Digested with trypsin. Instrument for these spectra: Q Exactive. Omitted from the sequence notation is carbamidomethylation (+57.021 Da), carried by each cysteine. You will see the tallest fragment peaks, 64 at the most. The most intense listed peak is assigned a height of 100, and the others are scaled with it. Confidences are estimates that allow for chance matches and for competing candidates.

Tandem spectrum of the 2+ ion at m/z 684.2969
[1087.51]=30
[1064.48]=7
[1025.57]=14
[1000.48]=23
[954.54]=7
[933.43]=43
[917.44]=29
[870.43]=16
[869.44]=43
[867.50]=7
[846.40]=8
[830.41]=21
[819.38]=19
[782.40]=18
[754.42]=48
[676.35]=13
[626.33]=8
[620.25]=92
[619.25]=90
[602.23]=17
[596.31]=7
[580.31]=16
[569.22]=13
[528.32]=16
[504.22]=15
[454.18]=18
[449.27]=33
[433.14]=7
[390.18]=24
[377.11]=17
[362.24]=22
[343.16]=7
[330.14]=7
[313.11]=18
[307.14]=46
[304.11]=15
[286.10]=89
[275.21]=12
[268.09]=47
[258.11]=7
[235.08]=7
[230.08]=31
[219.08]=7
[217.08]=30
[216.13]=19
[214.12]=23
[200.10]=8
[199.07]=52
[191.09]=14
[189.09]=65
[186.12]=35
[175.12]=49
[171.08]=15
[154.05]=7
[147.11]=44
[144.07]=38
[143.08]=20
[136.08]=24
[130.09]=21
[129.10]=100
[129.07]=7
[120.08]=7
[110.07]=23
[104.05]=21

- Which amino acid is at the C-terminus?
  Lysine, i.e. K.

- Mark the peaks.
  y1 at 147.11 | y2 at 275.21 | y3 at 362.24 | y4 at 449.27 | y5 at 580.31 | y7 at 830.41 | y8 at 917.44 | y9 at 1064.48 | b2 at 217.08 | b3 at 304.11 | y1-H2O at 129.10 | y1-NH3 at 130.09 | y9-CH4SO at 1000.48 | y10-CH4SO at 1087.51 | b2-H2O at 199.07 | b3-H2O at 286.10 | b4-H2O at 433.14 | a2 at 189.09 | imm M at 104.05 | imm Y at 136.08

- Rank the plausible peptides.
  DTSM[+15.9949]SSYMSSKK
ID confidence: 85%
Also possible: DTSMSSYM[+15.9949]SSKK - 15%
The site of the modification is ambiguous.

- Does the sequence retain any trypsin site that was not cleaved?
  1, located after K11.

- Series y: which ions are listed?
  y1, y2, y3, y4, y5, y7, y8 and y9.

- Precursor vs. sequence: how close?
  With a calculated m/z of 684.2945, the error comes to +3.5 ppm.